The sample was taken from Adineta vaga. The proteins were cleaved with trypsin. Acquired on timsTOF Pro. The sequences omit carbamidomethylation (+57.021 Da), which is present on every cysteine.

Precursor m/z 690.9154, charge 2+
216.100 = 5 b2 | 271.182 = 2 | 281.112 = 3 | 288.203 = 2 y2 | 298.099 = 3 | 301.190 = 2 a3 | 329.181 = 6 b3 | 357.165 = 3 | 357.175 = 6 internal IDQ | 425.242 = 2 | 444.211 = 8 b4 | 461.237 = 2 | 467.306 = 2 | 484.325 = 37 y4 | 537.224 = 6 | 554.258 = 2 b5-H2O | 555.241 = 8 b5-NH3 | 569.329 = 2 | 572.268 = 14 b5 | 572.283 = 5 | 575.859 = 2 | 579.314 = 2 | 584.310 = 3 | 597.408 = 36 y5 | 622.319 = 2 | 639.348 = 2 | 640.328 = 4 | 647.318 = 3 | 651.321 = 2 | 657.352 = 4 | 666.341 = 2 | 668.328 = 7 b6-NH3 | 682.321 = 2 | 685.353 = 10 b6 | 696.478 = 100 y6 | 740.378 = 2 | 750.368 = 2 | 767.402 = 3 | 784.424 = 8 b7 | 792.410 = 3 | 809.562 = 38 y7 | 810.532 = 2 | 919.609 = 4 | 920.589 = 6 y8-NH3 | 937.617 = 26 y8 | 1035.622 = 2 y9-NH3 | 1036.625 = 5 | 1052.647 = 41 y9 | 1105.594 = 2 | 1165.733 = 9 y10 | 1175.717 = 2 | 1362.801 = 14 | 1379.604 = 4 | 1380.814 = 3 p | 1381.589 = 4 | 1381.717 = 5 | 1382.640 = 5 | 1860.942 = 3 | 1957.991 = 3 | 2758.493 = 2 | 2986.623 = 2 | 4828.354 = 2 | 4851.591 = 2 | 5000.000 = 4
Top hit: TNIDQIVLPVLR
Probability: 0.99
Molecular formula: C62H109N17O18 | Error: +1.9 ppm | Precursor neutral mass: 1379.816 Da